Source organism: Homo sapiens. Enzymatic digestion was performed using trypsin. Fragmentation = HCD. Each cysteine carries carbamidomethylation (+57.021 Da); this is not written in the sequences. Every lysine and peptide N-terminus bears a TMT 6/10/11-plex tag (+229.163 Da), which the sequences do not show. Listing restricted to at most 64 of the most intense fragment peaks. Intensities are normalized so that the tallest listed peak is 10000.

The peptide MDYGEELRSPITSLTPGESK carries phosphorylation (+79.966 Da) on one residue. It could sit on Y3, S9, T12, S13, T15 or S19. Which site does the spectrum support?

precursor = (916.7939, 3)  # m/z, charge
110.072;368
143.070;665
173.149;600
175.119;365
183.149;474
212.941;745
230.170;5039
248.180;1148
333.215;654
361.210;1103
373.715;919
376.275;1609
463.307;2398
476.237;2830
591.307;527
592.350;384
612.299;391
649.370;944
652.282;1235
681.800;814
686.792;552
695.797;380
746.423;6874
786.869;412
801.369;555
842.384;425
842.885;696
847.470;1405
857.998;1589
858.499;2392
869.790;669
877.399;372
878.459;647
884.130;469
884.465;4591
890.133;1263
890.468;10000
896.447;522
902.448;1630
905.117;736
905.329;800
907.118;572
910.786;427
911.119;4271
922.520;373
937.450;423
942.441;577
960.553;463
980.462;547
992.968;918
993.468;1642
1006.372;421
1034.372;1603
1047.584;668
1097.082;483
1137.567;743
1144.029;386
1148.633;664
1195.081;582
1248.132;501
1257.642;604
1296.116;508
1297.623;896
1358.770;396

The site of modification is Y3; the peptide is MDY(ph)GEELRSPITSLTPGESK. Placement on Y3 fits b8²⁺ at 652.282, y14²⁺ at 857.998 and b6 at 1034.372; placement on S9 does not. Modification at Y3 explains b8²⁺ at 652.282, y14²⁺ at 857.998 and b6 at 1034.372; modification at T12 does not. There is a fit between b8²⁺ at 652.282, y14²⁺ at 857.998 and b6 at 1034.372 and Y3, and none between b8²⁺ at 652.282, y14²⁺ at 857.998 and b6 at 1034.372 and S13.

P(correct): 0.99
Assignments: y1 at 376.275 | y2 at 463.307 | y3 at 592.350 | y4 at 649.370 | y5 at 746.423 | y5²⁺ at 373.715 | y6 at 847.470 | y7 at 960.553 | y8 at 1047.584 | y9 at 1148.633 | y11 at 1358.770 | y14²⁺ at 857.998 | y15²⁺ at 922.520 | b1 at 361.210 | b2 at 476.237 | b5 at 905.329 | b6 at 1034.372 | b8²⁺ at 652.282 | b9²⁺ at 695.797 | b9-H2O²⁺ at 686.792 | b12-H2O²⁺ at 842.384 | b14-H2O²⁺ at 942.441 | b15-H2O²⁺ at 992.968 | a1 at 333.215 | a6 at 1006.372 | precursor-H3PO4³⁺ at 884.130 | precursor-H2O³⁺ at 910.786 | precursor-NH3³⁺ at 911.119 | intact tag at 230.170 | b12-H2O²⁺ 13C at 842.885 | y14²⁺ 13C at 858.499 | b15-H2O²⁺ 13C at 993.468